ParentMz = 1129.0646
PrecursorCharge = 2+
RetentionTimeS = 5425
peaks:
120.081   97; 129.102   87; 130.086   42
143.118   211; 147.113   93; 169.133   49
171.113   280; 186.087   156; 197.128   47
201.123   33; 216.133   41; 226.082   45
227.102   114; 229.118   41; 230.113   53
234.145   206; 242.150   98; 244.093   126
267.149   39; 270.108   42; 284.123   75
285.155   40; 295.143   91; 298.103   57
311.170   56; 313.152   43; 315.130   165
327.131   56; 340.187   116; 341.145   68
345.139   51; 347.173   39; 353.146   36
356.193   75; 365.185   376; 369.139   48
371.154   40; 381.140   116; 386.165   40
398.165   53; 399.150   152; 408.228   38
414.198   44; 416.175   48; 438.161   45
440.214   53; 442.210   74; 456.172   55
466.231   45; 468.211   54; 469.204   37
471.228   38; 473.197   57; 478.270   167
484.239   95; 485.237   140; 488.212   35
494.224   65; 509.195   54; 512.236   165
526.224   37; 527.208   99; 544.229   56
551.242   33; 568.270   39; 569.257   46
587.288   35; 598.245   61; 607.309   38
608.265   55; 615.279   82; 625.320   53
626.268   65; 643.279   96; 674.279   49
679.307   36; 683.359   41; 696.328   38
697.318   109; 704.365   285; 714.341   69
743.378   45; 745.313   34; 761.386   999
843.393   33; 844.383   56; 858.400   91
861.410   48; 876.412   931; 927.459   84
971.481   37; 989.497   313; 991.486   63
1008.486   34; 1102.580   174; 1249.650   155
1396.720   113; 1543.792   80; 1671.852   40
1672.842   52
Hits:
#1 AVANETGAFFFLIN[+0.9840]GPEIMSK - very high
Modified residues: deamidation on N14 | Formula: C104H157N23O31S | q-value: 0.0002 | Observed mass: 2256.115 Da | Order taken from the database: A1-V2, G7-A8
Fragment assignments: imm F = 120.081; y1-H2O = 129.102; y1-NH3 = 130.086; a2 = 143.118; y1 = 147.113; b2 = 171.113; internal-AN = 186.087; internal-IN[+0.9840]-CO = 201.123; y2-H2O = 216.133; internal-NE-H2O = 226.082; internal-PE = 227.102; internal-IN[+0.9840] = 229.118; internal-TGA = 230.113; y2 = 234.145; b3 = 242.150; internal-NE = 244.093; internal-FF-CO = 267.149; internal-N[+0.9840]GP = 270.108; internal-GPE = 284.123; internal-VAN = 285.155; internal-FF = 295.143; internal-ANE = 315.130; internal-NET-H2O = 327.131; internal-PEI = 340.187; internal-NET = 345.139; y3-H2O = 347.173; b4 = 356.193; y3 = 365.185; internal-N[+0.9840]GPE = 399.150; internal-FFL = 408.228; internal-VANE = 414.198; internal-ANET = 416.175; internal-FFF = 442.210; b5-NH3 = 468.211; internal-PEIM = 471.228; y4 = 478.270; b5 = 485.237; b6-H2O = 568.270; b6-NH3 = 569.257; y5 = 607.309; b8-H2O = 696.328; b8-NH3 = 697.318; y6 = 704.365; b8 = 714.341; y7-H2O = 743.378; y7 = 761.386; b9-H2O = 843.393; b9-NH3 = 844.383; y8-H2O = 858.400; b9 = 861.410; y8 = 876.412; y9-H2O = 971.481; y9 = 989.497; b10 = 1008.486; y10 = 1102.580; y11 = 1249.650; y12 = 1396.720; y13 = 1543.792; y15 = 1671.852; y15 isotope = 1672.842

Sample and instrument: Source organism: Drosophila melanogaster. The proteins underwent trypsin digestion. Mass spectrometer Q Exactive, fragmentation HCD.